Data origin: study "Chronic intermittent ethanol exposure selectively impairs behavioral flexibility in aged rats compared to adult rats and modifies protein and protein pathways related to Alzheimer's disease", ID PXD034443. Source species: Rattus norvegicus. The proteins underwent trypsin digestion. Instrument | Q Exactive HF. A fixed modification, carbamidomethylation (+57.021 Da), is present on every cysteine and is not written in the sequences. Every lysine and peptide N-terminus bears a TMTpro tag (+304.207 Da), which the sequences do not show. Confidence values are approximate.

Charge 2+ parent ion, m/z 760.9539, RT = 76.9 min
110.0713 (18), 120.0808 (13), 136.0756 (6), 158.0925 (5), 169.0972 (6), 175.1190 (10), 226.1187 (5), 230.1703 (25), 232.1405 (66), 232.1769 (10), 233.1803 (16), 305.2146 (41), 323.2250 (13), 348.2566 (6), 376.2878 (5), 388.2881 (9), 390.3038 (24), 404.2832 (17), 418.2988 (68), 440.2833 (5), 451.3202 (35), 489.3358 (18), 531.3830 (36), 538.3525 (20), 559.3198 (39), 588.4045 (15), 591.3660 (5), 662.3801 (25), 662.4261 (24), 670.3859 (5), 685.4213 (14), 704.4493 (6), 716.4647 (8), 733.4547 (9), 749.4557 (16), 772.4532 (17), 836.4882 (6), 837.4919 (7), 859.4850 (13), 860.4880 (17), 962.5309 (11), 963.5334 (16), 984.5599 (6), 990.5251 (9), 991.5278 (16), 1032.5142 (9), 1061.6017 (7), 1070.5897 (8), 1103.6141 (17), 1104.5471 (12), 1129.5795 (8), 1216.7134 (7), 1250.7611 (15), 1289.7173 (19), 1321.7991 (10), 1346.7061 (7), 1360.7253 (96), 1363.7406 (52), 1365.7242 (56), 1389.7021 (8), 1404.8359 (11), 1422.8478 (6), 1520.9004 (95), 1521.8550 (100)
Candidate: LLMSSFSK
Match probability: 0.99
Elemental formula: C57[13C]14H119N11[15N]4O18S; Monoisotopic mass: 1519.8929 Da; Backbone bonds with an ion: 7 of 7; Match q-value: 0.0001; Species: Rattus norvegicus
Identified fragments:
y1: 451.32
y2: 538.35
y3: 685.42
y4: 772.45
y5: 859.49
y6: 990.53
y7: 1103.61
b1: 418.30
b2: 531.38
b3: 662.43
b4: 749.46
b5: 836.49
b7: 1070.59
a1: 390.30
precursor: 1520.90
F immonium: 120.08
cleaved tag: 305.21
Further peaks fit a co-eluting peptide: LAVQMDVLDGR [z=2] - y1 175.12, y2 232.14, b2 489.34, y5 559.32, b3 588.40, b4 716.46, b6 962.53, y9 1032.51, b7 1061.60, b9 1289.72